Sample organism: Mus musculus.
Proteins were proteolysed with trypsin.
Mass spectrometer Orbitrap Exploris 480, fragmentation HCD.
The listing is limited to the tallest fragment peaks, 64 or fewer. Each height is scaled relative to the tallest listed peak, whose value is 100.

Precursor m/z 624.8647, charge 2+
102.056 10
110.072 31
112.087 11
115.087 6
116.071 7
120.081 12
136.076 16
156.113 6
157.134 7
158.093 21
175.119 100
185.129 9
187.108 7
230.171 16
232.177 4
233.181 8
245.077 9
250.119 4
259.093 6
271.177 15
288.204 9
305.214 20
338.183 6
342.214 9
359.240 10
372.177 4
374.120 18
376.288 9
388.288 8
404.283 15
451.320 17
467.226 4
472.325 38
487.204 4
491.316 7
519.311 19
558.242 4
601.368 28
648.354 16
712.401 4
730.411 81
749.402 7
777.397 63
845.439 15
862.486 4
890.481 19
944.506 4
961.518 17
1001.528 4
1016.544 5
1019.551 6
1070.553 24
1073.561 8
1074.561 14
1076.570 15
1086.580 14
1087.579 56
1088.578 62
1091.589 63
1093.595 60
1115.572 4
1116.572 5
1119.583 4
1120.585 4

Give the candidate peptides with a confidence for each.
(+304.21)-VDEEIALR - 99%

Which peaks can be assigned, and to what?
y(1) 175.119; y(6) 730.411; b(4) 777.397; y(4) 472.325; y(5) 601.368; y(1)-NH3 158.093; whole tag 305.214; b(2) 519.311; b(5) 890.481; int DEE 374.120; b(6) 961.518; b(3) 648.354; y(7) 845.439; y(2)-NH3 271.177; b(1) 404.283; imm R-NH3 112.087; y(3) 359.240; imm E 102.056; int DE 245.077; y(3)-NH3 342.214; y(2) 288.204; a(1) 376.288; int IA 185.129; a(2) 491.316; int IA-CO 157.134; a(4) 749.402; int EE 259.093; y(6)-H2O 712.401; int DEEI 487.204; int EEI 372.177; a(5) 862.486

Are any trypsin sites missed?
Zero.